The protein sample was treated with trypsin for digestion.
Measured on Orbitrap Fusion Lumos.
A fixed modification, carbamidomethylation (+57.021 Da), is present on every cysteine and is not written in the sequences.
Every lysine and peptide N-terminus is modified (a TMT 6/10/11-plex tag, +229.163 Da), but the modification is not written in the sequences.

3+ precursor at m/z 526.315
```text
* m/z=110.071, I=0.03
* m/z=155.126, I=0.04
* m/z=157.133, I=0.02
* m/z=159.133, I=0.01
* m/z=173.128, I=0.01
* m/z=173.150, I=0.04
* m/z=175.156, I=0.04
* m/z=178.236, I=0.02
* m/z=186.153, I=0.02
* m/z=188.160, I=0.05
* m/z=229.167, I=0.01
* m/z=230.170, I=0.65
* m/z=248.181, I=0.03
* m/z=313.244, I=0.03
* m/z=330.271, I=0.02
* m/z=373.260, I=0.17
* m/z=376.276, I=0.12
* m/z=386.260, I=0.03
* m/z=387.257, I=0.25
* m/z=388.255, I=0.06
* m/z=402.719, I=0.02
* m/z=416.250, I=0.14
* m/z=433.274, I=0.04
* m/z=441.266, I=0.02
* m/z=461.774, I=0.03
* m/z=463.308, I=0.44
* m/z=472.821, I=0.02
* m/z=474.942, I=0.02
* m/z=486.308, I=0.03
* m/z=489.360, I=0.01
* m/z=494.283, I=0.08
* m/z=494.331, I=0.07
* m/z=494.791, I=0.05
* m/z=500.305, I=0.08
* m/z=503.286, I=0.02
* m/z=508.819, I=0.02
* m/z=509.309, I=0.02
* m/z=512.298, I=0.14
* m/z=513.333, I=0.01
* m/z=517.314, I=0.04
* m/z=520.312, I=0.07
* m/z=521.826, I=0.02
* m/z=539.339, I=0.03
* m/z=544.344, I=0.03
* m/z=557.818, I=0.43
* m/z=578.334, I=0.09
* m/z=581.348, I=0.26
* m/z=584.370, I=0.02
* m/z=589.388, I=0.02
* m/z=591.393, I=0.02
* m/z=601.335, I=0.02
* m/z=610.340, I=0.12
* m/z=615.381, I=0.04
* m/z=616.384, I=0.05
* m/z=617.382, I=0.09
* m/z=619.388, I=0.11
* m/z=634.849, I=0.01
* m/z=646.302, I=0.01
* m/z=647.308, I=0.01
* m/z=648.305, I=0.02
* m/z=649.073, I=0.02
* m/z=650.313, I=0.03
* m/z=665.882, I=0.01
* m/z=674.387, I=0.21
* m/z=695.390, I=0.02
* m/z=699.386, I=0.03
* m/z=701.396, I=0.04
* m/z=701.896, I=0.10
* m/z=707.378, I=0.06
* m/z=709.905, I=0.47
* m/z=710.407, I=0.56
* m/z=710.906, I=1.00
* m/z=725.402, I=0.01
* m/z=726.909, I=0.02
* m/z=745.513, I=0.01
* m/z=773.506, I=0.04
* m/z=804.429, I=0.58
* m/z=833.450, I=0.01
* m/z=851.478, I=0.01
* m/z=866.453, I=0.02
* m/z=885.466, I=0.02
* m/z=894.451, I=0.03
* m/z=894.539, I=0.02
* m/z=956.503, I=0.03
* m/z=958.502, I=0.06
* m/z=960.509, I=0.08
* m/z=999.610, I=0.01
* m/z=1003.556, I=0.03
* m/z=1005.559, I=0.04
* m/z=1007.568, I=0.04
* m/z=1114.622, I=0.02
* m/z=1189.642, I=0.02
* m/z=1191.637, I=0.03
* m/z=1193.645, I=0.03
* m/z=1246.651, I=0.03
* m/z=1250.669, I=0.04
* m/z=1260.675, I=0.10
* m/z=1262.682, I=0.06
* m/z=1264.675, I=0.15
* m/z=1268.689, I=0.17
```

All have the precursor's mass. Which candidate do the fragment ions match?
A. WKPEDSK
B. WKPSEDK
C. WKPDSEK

A: WKPEDSK.

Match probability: 0.99
Fragment assignments: intact tag 230.170, y5 804.429, y2 463.308, b5^2 557.818, y6^2 581.348, b2^2 387.257, b1 416.250, y1 376.276, y3 578.334, b4^2 500.305, p-H2O^3 520.312, a1 388.255, y4 707.378, b2 773.506, int. KPED 699.386, b6^2 601.335, y5^2 402.719, b5 1114.622, a2 745.513, b4 999.610